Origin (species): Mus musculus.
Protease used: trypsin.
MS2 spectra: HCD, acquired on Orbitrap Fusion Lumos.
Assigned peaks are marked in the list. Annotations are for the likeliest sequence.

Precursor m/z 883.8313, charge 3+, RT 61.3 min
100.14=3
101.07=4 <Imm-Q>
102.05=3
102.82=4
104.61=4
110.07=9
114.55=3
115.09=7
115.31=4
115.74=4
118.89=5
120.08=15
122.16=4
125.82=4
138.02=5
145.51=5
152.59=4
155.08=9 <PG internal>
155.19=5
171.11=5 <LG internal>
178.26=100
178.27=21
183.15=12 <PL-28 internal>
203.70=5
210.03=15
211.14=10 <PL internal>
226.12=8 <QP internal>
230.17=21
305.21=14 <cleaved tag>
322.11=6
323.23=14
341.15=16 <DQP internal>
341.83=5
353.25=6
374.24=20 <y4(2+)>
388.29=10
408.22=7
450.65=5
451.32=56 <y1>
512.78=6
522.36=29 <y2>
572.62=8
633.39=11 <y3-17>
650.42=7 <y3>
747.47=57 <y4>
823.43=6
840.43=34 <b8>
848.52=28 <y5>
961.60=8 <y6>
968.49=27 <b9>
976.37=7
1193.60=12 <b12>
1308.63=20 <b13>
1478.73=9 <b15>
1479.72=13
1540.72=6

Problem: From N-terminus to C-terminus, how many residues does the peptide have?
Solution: Length: 23 residues.

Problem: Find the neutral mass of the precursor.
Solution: (m/z − 1.00728) × 3 = 2648.472 Da.

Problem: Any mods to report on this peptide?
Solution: Yes, this peptide carries a TMTpro tag on K23.

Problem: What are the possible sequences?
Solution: NLRVNAGDQPGADLGPLITPQAK(+304.21)
ID confidence: 99%
Other candidates: none in contention

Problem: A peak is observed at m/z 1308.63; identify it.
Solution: The m/z 1308.63 peak is b13, meaning the first 13 residues (NLRVNAGDQPGAD), charge 1+.

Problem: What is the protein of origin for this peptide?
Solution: Methylmalonate-semialdehyde/malonate-semialdehyde dehydrogenase [acylating], mitochondrial (Aldh6a1, Q9EQ20), residues 342 to 364.

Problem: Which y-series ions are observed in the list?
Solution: y1, y2, y3, y4, y5 and y6.